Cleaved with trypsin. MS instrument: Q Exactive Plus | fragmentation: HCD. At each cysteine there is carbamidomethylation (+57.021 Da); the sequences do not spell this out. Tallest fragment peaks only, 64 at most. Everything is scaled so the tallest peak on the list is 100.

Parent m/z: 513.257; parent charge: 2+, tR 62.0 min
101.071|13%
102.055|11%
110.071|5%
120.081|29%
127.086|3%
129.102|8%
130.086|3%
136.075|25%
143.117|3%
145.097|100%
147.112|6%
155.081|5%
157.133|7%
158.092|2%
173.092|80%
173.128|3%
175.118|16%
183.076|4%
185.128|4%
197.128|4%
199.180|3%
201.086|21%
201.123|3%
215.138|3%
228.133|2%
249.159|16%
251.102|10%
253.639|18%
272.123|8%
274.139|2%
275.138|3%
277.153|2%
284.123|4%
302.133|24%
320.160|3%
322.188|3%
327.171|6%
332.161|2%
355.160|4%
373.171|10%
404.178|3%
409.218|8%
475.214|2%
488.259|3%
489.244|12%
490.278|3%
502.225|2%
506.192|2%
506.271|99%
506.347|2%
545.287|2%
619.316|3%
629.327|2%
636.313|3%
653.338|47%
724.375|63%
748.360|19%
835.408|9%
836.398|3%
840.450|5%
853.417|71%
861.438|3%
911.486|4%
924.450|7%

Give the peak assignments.
102.055 imm E
120.081 imm F
145.097 a2
155.081 b2-H2O
158.092 y1-NH3
173.092 b2
175.118 y1
183.076 int AE-H2O
201.086 int AE
253.639 y4++
272.123 int AEA
274.139 a3
284.123 b3-H2O
302.133 b3
322.188 y2
327.171 y5++
332.161 int FPS
355.160 b4-H2O
373.171 b4
409.218 y3
488.259 y4-H2O
489.244 y4-NH3
502.225 b5-H2O
506.271 y4
636.313 y5-NH3
653.338 y5
724.375 y6
835.408 y7-H2O
836.398 y7-NH3
853.417 y7
924.450 y8

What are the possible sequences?
TAEAFPSFR
Chance of being right: 0.99

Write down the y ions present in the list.
y1, y2, y3, y4, y5, y6, y7 and y8.

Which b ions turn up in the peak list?
b2, b3 and b4.

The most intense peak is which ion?
Identity of m/z 145.097: a2 - the first 2 residues (TA), charge 1+, minus CO.